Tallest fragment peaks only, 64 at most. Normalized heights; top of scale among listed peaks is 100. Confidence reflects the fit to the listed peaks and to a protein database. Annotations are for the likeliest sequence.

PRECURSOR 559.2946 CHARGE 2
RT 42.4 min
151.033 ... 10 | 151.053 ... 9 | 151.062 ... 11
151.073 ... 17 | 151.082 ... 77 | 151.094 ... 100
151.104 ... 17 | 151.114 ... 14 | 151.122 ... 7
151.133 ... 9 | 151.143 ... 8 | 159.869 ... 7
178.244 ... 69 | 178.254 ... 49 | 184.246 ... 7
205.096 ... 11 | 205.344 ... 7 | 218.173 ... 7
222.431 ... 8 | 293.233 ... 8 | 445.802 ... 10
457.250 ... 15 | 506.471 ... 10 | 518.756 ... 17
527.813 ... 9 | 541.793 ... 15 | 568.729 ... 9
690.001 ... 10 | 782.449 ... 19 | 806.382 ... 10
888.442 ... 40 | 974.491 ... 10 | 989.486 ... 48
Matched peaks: 205.096 is y1, 888.442 is y7, 989.486 is y8, 782.449 is b7, 457.250 is b8++
Candidates, best first:
- KTALRPDMW - firm, 99%
Formula: C50H80N14O13S
Monoisotopic mass: 1116.5750 Da
Intensity explained: 20%
Backbone bonds with an ion: 4 of 8
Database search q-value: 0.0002
Source protein: Transformation/transcription domain-associated protein (TRRAP, Q9Y4A5)
Organism: Homo sapiens
Neutral mass: 1116.575 Da

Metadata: Species sampled: Homo sapiens. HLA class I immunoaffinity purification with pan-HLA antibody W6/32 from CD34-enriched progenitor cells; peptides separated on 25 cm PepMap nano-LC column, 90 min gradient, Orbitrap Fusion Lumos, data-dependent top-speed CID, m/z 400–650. Experimental condition: material: CD34-enriched hematopoietic progenitor cells from mobilized blood; clinical group: benign (no hematological malignancy); extract: HLA class I peptides (W6/32 immunoaffinity); method: nano-LC-MS/MS, Orbitrap Fusion Lumos, CID, positive. Which protease was used? None; the peptides were measured undigested. These are CID spectra.